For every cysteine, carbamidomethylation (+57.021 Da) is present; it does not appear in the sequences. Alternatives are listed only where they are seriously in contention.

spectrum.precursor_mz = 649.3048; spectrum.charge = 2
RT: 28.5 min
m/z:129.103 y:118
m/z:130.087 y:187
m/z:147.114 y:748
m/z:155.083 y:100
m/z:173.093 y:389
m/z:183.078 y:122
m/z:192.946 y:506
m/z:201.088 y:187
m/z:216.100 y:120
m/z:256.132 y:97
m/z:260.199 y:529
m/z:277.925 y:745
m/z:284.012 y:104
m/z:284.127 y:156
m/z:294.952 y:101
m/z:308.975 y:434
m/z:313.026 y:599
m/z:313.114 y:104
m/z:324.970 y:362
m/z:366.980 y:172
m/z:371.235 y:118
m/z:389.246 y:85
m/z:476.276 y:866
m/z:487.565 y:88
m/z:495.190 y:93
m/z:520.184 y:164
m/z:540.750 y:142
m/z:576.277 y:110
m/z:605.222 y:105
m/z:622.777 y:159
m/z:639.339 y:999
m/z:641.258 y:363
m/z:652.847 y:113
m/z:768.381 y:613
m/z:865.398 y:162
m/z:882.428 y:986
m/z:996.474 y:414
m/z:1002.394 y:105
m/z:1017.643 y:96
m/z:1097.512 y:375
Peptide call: EATNNEYSEIK
Assignment confidence: confident
Modified residues: none
Error: +9.0 ppm
From protein: Sialic acid-binding Ig-like lectin 7 (SIGLEC7, Q9Y286)
Measured neutral mass: 1296.595 Da
Stretches of unproven order: E1-A2
Peak assignments:
639.339: y5
882.428: y7
476.276: y4
147.114: y1
768.381: y6
260.199: y2
996.474: y8
173.093: a2
1097.512: y9
641.258: b6-H2O
130.087: y1-NH3
201.088: b2
865.398: y7-NH3
284.127: b3-H2O
540.750: y9-NH3^2+
183.078: b2-H2O
216.100: internal TN
129.103: y1-H2O
371.235: y3-H2O
576.277: y10-NH3^2+
389.246: y3

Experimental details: The analysed material came from Homo sapiens. Peptides were fragmented with HCD.